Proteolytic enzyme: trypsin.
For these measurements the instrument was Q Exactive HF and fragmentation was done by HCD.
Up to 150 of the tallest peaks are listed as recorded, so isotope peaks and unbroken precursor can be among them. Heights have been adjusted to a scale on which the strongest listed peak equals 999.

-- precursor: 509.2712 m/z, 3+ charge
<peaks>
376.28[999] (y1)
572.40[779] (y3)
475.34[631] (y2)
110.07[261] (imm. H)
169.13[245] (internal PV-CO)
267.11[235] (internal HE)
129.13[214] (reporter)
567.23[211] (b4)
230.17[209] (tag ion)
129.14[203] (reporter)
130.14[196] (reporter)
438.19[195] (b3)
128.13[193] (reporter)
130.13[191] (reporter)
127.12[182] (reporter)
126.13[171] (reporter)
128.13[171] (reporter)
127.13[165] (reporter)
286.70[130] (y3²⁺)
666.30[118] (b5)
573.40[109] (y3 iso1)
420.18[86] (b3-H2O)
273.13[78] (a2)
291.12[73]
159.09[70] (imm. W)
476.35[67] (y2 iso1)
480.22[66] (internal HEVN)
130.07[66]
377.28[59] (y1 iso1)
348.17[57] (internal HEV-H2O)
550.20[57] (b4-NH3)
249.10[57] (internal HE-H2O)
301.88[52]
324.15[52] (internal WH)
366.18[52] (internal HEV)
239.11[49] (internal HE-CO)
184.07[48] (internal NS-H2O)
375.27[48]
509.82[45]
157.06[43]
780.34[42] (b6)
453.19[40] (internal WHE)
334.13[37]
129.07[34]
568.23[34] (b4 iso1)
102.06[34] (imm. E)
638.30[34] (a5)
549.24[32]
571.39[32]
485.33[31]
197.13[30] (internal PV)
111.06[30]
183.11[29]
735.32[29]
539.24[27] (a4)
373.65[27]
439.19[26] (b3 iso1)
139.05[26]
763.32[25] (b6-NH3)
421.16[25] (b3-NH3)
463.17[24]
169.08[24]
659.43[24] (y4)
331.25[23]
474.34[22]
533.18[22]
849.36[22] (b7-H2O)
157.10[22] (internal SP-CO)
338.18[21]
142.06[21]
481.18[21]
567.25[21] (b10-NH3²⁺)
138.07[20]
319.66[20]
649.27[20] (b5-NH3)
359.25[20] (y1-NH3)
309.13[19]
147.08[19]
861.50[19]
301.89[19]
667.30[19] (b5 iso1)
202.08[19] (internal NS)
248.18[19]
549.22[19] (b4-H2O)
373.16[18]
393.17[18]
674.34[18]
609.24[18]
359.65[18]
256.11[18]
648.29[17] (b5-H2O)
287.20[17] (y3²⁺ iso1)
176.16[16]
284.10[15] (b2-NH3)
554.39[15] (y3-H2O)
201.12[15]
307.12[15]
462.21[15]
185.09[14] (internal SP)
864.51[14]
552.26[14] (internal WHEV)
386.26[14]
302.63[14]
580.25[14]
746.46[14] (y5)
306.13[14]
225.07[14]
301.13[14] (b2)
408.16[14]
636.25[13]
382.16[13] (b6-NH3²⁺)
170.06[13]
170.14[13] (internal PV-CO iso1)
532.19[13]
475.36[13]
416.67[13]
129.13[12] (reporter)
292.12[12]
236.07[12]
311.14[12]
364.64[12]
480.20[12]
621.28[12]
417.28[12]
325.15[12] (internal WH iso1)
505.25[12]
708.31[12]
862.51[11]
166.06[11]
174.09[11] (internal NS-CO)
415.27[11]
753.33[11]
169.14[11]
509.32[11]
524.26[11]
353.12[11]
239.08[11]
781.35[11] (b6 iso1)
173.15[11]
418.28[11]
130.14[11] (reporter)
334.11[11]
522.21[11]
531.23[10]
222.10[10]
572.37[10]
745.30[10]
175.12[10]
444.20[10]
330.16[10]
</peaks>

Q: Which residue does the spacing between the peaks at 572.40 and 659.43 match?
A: Here the gap is 87.03, a match for serine (S) with its residue mass of 87.03.

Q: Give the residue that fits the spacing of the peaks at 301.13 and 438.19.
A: Gap: 137.06 | Match: histidine (H) | Residue mass: 137.06

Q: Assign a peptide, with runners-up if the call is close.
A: NWHEVNSSPVK(tmt) 99%

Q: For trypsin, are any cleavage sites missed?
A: The peptide contains none.

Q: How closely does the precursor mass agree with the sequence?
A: Compared with the calculated m/z (509.2702), the error amounts to +2.0 ppm.